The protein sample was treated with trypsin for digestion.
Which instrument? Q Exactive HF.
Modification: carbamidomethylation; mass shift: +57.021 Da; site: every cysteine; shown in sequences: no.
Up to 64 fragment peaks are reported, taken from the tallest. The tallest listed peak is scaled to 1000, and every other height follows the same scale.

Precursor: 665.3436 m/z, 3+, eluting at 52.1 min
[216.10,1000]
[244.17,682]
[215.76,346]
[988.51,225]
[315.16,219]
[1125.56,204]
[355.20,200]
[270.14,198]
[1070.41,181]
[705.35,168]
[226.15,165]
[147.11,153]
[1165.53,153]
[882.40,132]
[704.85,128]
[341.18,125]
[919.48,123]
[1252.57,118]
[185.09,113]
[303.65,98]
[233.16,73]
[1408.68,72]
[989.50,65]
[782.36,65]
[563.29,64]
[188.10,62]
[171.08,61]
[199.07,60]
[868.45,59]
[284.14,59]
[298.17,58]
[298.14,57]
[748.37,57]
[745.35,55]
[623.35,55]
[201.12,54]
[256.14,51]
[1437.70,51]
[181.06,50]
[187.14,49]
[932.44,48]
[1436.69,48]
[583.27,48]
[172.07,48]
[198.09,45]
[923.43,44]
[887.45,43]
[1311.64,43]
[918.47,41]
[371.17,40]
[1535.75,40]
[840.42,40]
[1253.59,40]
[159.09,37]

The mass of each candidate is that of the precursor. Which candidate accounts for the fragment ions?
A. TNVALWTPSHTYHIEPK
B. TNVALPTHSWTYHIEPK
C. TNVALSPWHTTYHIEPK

Result: C, TNVALSPWHTTYHIEPK.

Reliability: 99%
Labelled peaks: 147.11 is y(1) +K | 244.17 is y(2) +P | 623.35 is y(5) +HIE | 887.45 is y(7) +TY | 988.51 is y(8) +T | 1125.56 is y(9) +H | 563.29 is y(9)++ | 1311.64 is y(10) +W | 1408.68 is y(11) +P | 704.85 is y(11)++ | 748.37 is y(12)++ +S | 840.42 is y(14)++ +AL | 216.10 is b(2) +TN | 315.16 is b(3) +V | 226.15 is y(2)-H2O | 355.20 is y(3)-H2O | 198.09 is b(2)-H2O | 199.07 is b(2)-NH3 | 298.14 is b(3)-NH3 | 989.50 is b(9)-NH3 | 188.10 is a(2) | 185.09 is internal-SP | 201.12 is internal-LS | 256.14 is internal-PW-CO | 284.14 is internal-PW | 298.17 is internal-LSP | 371.17 is internal-SPW | 159.09 is immonium W | 705.35 is y(11)++ 13C